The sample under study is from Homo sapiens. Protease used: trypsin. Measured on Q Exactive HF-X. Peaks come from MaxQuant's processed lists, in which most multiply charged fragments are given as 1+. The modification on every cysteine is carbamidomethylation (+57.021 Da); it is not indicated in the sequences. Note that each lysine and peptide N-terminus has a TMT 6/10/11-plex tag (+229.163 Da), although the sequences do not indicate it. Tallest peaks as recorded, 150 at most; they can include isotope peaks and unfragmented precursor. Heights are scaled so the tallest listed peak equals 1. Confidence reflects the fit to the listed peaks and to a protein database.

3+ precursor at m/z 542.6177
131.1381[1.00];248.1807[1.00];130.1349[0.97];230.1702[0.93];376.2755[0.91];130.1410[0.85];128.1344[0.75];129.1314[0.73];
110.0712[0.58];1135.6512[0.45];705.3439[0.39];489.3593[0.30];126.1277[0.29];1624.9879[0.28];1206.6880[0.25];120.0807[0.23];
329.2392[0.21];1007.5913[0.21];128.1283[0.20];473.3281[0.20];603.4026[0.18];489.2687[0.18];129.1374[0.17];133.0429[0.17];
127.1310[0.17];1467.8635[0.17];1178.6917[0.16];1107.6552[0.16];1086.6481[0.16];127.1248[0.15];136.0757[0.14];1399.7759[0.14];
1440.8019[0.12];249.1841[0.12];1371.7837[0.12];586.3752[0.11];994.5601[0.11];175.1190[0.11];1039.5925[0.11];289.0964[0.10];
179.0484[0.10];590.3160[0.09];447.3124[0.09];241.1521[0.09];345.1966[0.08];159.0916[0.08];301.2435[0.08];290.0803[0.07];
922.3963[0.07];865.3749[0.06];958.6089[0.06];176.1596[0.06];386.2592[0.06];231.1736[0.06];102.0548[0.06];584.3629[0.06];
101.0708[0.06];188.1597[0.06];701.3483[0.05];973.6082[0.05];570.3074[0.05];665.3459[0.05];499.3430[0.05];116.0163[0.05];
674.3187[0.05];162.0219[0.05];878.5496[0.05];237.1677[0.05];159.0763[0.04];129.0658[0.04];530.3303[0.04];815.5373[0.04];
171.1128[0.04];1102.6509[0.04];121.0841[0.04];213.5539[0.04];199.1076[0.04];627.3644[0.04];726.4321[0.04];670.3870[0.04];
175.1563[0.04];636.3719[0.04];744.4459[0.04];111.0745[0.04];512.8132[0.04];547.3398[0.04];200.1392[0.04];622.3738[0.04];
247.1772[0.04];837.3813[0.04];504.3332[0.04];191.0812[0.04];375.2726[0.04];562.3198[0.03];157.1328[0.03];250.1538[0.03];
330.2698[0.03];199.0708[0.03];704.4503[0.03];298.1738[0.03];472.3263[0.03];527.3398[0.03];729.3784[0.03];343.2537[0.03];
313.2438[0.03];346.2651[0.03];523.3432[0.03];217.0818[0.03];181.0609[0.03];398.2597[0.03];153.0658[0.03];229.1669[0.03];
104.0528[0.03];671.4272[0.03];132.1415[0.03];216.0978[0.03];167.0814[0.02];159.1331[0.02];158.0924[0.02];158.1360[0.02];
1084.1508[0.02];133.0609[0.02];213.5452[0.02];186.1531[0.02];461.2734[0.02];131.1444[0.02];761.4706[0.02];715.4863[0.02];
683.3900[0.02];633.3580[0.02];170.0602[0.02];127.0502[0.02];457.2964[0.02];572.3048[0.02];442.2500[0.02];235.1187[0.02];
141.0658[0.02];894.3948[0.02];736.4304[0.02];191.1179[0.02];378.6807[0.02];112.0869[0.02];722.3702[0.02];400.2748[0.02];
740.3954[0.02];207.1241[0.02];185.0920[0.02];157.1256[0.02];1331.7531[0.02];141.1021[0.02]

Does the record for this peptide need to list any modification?
None to report.

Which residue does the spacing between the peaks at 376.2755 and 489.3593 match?
Difference 113.0838, in line with leucine or isoleucine (L/I) (residue mass 113.0841).

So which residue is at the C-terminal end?
Lysine, symbol K.

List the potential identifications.
* VCTDCGTNLK, probability 0.99

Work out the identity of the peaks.
tag reporter 126.1277, tag reporter 127.1248, tag reporter 127.1310, tag reporter 128.1283, tag reporter 128.1344, tag reporter 129.1314, tag reporter 129.1374, tag reporter 130.1349, tag reporter 130.1410, tag reporter 131.1381, tag reporter 131.1444, tag reporter isotope 132.1415, imm. C(cam) 133.0429, tag ion 230.1702, tag ion isotope 231.1736, a_1 301.2435, b_1 329.2392, y_1 376.2755, a_2 461.2734, b_2 489.2687, y_2 489.3593, a_3 562.3198, b_3-H2O 572.3048, y_3-NH3 586.3752, b_3 590.3160, y_3 603.4026, y_4 704.4503, b_4 705.3439, y_5-NH3 744.4459, y_5 761.4706, a_5 837.3813, b_5 865.3749, a_6 894.3948, b_6 922.3963

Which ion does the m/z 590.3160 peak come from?
At m/z 590.3160 the ion is b_3, which denotes the first 3 residues (VCT), charge 1+.

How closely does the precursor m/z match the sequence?
With a calculated m/z of 542.6179, the error comes to -0.4 ppm.

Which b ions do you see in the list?
b1, b2, b3, b4, b5 and b6.